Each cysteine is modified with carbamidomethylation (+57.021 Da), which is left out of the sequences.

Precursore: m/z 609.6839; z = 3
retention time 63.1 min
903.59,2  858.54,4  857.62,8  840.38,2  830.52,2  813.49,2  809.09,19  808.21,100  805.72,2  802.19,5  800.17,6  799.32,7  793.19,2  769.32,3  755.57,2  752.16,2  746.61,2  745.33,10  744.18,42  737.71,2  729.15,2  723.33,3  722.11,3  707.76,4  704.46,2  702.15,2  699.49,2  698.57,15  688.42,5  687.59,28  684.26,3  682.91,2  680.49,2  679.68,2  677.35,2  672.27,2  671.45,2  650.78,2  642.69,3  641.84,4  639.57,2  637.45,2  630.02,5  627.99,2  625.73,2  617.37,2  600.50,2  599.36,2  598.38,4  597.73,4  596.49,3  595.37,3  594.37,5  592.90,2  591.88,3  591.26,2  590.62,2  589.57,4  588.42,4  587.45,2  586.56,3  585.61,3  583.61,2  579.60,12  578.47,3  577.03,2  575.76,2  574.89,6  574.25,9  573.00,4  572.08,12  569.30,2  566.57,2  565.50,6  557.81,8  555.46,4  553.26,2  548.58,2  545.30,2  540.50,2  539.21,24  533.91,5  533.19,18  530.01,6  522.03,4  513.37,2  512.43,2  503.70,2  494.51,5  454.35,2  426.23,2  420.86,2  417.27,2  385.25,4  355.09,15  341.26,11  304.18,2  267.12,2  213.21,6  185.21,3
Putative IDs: {"IVQIDEAAFREGLPLR": "high"}
Modified residues: none; Theoretical neutral mass: 1826.0050 Da; Explained intensity: 52%; Bond coverage: 9 of 15; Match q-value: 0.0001; Observed mass: 1826.030 Da
Annotation:
185.21: a2
213.21: b2
341.26: b3
385.25: y3
530.01: y9++
533.19: y14-H2O+++
539.21: y14+++
555.46: y5
565.50: y10++
569.30: b5
572.08: y15+++ or b10++
630.02: y11++
687.59: y12++
698.57: b6
699.49: b6 isotope
744.18: y13++
769.32: b7
808.21: y14++
857.62: y15++

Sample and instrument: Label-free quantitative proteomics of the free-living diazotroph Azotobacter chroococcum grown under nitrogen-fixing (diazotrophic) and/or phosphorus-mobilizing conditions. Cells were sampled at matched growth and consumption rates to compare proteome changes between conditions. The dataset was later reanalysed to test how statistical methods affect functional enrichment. Sample conditions: organism: Azotobacter chroococcum; strain: NCIMB 8003; material: cells. Cleaved with trypsin. Measured on Orbitrap Fusion (CID). Fragment tolerance: 0.5 m/z.